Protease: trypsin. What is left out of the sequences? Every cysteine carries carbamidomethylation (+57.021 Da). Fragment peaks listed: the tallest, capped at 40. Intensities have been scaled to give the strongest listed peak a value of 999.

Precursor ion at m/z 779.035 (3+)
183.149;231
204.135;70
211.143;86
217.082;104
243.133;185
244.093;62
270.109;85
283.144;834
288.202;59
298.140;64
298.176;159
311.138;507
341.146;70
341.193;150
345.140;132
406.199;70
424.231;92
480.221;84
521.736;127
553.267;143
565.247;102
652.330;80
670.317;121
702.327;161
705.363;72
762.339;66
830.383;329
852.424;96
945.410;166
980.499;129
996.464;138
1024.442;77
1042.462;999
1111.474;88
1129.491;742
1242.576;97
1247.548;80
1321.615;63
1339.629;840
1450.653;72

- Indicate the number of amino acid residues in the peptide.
  The peptide is 21 residues long.

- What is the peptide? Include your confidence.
  FYLEVSEQPISPDGATMEHGK
ID confidence: 0.99
Could also be: -

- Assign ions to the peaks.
  204.135: y2 +GK, 341.193: y3 +H, 702.327: y6 +TME, 830.383: y8 +GA, 945.410: y9 +D, 1042.462: y10 +P, 521.736: y10^2, 1129.491: y11 +S, 565.247: y11^2, 1242.576: y12 +I, 1339.629: y13 +P, 670.317: y13^2, 311.138: b2 +FY, 553.267: b4 +LE, 652.330: b5 +V, 996.464: b8 +SEQ, 1024.442: y10-18, 1111.474: y11-18, 1321.615: y13-18, 1450.653: y14-17, 283.144: a2, 183.149: int(PI-28), 211.143: int(PI), 217.082: int(SE), 243.133: int(LE), 244.093: int(DGA), 270.109: int(PDG), 298.176: int(PIS), 341.146: int(PDGA), 345.140: int(SEQ), 406.199: int(YLE)

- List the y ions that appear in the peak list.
  y2, y3, y6, y8, y9, y10, y11, y12 and y13.

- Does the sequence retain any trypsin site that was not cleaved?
  Missed cleavages: none.